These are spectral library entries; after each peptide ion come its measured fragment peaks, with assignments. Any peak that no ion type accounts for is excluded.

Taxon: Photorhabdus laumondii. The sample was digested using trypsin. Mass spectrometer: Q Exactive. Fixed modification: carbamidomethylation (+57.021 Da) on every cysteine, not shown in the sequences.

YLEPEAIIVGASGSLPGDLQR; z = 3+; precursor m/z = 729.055
• 175.119(0.05) = y1
• 227.103(0.04) = int. EP
• 249.160(0.21) = a2
• 270.182(0.04) = int. IVG
• 277.155(0.16) = b2
• 298.140(0.08) = int. PEA
• 343.186(0.18) = y6^2
• 406.198(0.06) = b3
• 411.224(0.10) = int. PEAI
• 416.263(0.12) = y3
• 524.309(0.07) = int. PEAII
• 588.311(0.08) = y5
• 623.379(0.04) = int. PEAIIV
• 668.336(0.04) = y6-NH3
• 685.364(1.00) = y6
• 703.329(0.07) = b6
• 798.447(0.08) = y7
• 816.414(0.18) = b7
• 885.479(0.09) = y8
• 929.498(0.12) = b8
• 942.501(0.16) = y9
• 1029.538(0.14) = y10
• 1085.590(0.04) = b10
• 1157.596(0.14) = y12
• 1256.661(0.04) = y13
Confidence: 99%

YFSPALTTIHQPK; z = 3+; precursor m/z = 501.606
• 110.072(0.06) = H immonium
• 120.081(0.32) = F immonium
• 129.103(0.06) = y1-H2O
• 136.076(1.00) = Y immonium
• 141.102(0.07) = int. PA-CO
• 147.113(0.06) = y1
• 157.097(0.10) = int. SP-CO
• 169.097(0.15) = int. PA
• 185.092(0.12) = int. SP
• 215.139(0.04) = int. LT
• 238.120(0.05) = int. SPA-H2O
• 244.166(0.15) = y2
• 256.129(0.20) = int. SPA
• 266.125(0.10) = int. HQ
• 282.182(0.06) = int. PAL
• 283.144(0.51) = a2
• 311.139(0.12) = b2
• 354.215(0.05) = y3-H2O
• 355.196(0.05) = y3-NH3
• 369.216(0.08) = y10^3
• 372.225(0.04) = y3
• 469.278(0.05) = y8^2
• 504.795(0.04) = y9^2
• 509.284(0.11) = y4
• 553.322(0.16) = y10^2
• 596.839(0.08) = y11^2
• 622.369(0.05) = y5
• 723.417(0.09) = y6
• 824.464(0.19) = y7
• 937.546(0.10) = y8
• 1008.587(0.08) = y9
Confidence: 99%

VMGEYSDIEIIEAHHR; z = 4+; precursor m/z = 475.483
• 136.076(0.66) = Y immonium
• 159.077(0.11) = int. GE-CO
• 175.119(0.36) = y1
• 187.072(0.16) = int. GE
• 199.181(0.20) = int. II-CO
• 201.124(0.31) = int. DI-CO
• 203.122(0.43) = a2
• 215.139(0.64) = int. IE-CO
• 225.122(0.10) = y3^2
• 227.175(0.10) = int. II
• 229.119(0.12) = int. DI
• 231.116(0.24) = b2
• 243.134(0.52) = int. IE
• 260.641(0.12) = y4^2
• 288.138(0.12) = b3
• 312.178(0.35) = y2
• 316.156(0.16) = y5-H2O^2
• 318.112(0.17) = int. MGE
• 325.164(0.19) = y5^2
• 350.135(0.17) = int. GEY
• 358.161(0.11) = int. DIE
• 366.131(0.13) = int. YSD
• 381.704(0.65) = y6^2
• 389.184(0.10) = a4
• 417.180(0.26) = b4
• 438.247(0.46) = y7^2
• 449.239(0.32) = y3
• 481.176(0.09) = int. MGEY
• 493.763(0.48) = y8-H2O^2
• 502.768(0.49) = y8^2
• 520.275(0.54) = y4
• 559.311(0.14) = y9^2
• 580.247(0.10) = b5
• 649.318(1.00) = y5
• 762.402(0.77) = y6
• 782.304(0.26) = b7
• 875.485(0.20) = y7
• 1004.529(0.15) = y8
Confidence: 99%

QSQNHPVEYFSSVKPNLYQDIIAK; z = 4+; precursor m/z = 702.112
• 218.150(0.37) = y2
• 228.171(0.08) = int. VK
• 331.234(0.16) = y3
• 387.188(0.14) = b7-H2O^2
• 444.319(0.16) = y4
• 451.710(0.21) = b8-H2O^2
• 533.243(0.13) = b9-H2O^2
• 559.344(0.12) = y5
• 577.248(0.33) = b5-H2O
• 578.234(0.32) = b5-NH3
• 587.828(0.21) = y10^2
• 595.258(0.09) = b5
• 651.875(0.17) = y11^2
• 687.406(0.22) = y6
• 697.610(0.29) = p-H2O^4
• 697.859(0.41) = p-NH3^4
• 698.110(0.35) = p-NH3^4 13C
• 731.337(0.11) = int. PNLYQD
• 744.925(0.15) = y13^2
• 774.353(0.26) = b7-NH3
• 788.441(0.68) = y14^2
• 850.468(0.23) = y7
• 861.976(0.33) = y15^2
• 903.396(0.73) = b8-NH3
• 920.422(0.09) = b8
• 943.508(0.17) = y16^2
• 1008.030(0.20) = y17^2
• 1066.460(0.47) = b9-NH3
• 1077.597(0.09) = y9
• 1173.054(0.11) = b20-NH3^2
• 1174.648(1.00) = y10
• 1302.746(0.10) = y11
Confidence: 99%

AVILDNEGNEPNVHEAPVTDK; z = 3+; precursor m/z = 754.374
• 171.113(1.00) = b2
• 199.181(0.36) = int. IL-CO
• 227.176(0.20) = int. IL
• 230.077(0.10) = int. DN
• 244.093(0.11) = int. NE
• 262.140(0.18) = y2
• 284.197(0.99) = b3
• 342.203(0.17) = int. ILD
• 363.188(0.37) = y3
• 559.310(0.61) = y5
• 603.810(0.50) = y11^2
• 630.346(0.38) = y6
• 648.309(0.12) = int. PNVHEA
• 659.326(0.13) = y12-H2O^2
• 725.352(0.11) = y13^2
• 745.355(0.10) = y14-NH3^2
• 759.389(0.23) = y7
• 809.382(0.12) = y15-H2O^2
• 809.881(0.13) = y15-H2O^2 13C
• 818.385(0.21) = y15^2
• 818.886(0.23) = y15^2 13C
• 866.894(0.09) = y16-NH3^2
• 875.407(0.38) = y16^2
• 896.448(0.40) = y8
• 923.916(0.08) = y17-H2O^2
• 924.410(0.28) = y17-NH3^2
• 932.920(0.81) = y17^2
• 980.954(0.19) = y18-NH3^2
• 989.462(0.53) = y18^2
• 995.516(0.08) = y9
• 1037.494(0.10) = b10-H2O
• 1046.007(0.15) = y19^2
• 1206.613(0.79) = y11
• 1335.658(0.09) = y12
• 1506.723(0.11) = y14
Confidence: 99%